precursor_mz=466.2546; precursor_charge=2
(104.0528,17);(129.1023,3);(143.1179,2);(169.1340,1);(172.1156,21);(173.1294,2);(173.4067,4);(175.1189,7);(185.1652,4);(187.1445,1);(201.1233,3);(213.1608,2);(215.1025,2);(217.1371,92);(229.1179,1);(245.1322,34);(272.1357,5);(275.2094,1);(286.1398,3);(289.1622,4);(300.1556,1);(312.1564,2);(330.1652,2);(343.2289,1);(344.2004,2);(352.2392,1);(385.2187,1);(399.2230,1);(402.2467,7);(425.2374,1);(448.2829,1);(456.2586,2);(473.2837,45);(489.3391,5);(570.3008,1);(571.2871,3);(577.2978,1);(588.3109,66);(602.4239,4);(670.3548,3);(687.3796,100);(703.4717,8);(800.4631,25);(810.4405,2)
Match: MLVDAINR
Reliability: confident
Formula: C39H70N12O12S
Monoisotopic mass: 930.4957 Da
Explained intensity: 86%
Bond coverage: 7 of 7
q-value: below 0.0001
From protein: RNA polymerase sigma-D factor (sigD, A0A0D8FVY2)
Position in protein: 194-201
Observed mass: 930.495 Da
Order not fixed by the main ion series: none
Peak labels:
(104.0528,17) Imm-M;(129.1023,3) ?;(143.1179,2) ?;(169.1340,1) ?;(172.1156,21) ?;(173.1294,2) ?;(173.4067,4) ?;(175.1189,7) y1;(185.1652,4) int LV-CO;(187.1445,1) ?;(201.1233,3) ?;(213.1608,2) int LV;(215.1025,2) int VD;(217.1371,92) a2;(229.1179,1) ?;(245.1322,34) b2;(272.1357,5) y2-NH3;(275.2094,1) ?;(286.1398,3) int VDA;(289.1622,4) y2;(300.1556,1) int DAI;(312.1564,2) ?;(330.1652,2) ?;(343.2289,1) ?;(344.2004,2) b3;(352.2392,1) ?;(385.2187,1) y3-NH3;(399.2230,1) int LVDA;(402.2467,7) y3;(425.2374,1) ?;(448.2829,1) ?;(456.2586,2) y4-NH3;(473.2837,45) y4;(489.3391,5) ?;(570.3008,1) y5-H2O;(571.2871,3) y5-NH3;(577.2978,1) ?;(588.3109,66) y5;(602.4239,4) ?;(670.3548,3) y6-NH3;(687.3796,100) y6;(703.4717,8) ?;(800.4631,25) y7;(810.4405,2) ?

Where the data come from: In terms of species, the sample is from Ferrimicrobium acidiphilum DSM 19497. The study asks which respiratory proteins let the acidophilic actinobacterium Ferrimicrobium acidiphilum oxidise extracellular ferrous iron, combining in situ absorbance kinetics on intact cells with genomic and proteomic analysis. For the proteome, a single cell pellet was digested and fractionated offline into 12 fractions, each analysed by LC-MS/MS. Sample conditions: strain: DSM 19497; material: cells. The sample was digested using trypsin. Spectra from Orbitrap Fusion, fragmentation method HCD.